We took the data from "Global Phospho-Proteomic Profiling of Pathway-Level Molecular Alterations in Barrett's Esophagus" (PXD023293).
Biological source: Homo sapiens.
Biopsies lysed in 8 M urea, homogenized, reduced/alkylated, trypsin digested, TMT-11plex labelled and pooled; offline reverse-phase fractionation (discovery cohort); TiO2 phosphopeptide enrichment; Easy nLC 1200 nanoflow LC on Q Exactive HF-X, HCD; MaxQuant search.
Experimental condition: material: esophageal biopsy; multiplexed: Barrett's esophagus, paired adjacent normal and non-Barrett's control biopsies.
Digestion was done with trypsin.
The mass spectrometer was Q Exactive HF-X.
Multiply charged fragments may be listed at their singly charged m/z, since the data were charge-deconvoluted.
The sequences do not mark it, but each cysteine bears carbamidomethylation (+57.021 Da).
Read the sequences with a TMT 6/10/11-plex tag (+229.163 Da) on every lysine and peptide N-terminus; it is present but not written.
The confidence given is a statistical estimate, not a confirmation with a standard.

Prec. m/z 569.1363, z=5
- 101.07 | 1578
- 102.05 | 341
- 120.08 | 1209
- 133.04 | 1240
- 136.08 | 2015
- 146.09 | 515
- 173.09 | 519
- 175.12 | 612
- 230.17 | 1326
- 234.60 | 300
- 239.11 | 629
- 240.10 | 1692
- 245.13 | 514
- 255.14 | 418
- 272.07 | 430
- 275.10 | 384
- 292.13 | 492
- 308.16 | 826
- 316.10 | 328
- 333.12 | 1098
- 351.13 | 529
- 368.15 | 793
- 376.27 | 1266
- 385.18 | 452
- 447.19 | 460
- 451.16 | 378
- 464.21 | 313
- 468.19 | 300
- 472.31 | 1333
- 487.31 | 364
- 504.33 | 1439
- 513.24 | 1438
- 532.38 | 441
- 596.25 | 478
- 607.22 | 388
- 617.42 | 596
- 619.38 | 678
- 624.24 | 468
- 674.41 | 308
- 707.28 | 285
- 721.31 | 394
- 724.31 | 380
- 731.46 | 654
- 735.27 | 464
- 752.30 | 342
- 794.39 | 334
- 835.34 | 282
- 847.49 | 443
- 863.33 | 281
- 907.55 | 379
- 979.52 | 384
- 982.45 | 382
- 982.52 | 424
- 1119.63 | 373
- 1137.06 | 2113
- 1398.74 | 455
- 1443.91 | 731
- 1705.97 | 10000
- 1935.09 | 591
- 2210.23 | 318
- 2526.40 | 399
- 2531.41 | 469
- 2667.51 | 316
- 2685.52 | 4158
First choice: VKVGKEDSSSTEFVEKR
Posterior probability: 0.90
Mods: only the fixed ones | Elemental formula: C114[13C]16H217N27[15N]4O38 | Explained intensity: 12% | Cleavages seen: 4 of 16 | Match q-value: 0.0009 | From protein: Sorting nexin-2 (SNX2, O60749) | Neutral mass: 2840.645 Da
Fragment assignments: 230.17 = intact tag, 120.08 = imm(F), 1443.91 = b_7, 175.12 = y_1, 1935.09 = b_12, 1398.74 = y_10, 532.38 = y_2, 907.55 = y_5, 1119.63 = y_7-H2O, 102.05 = imm(E)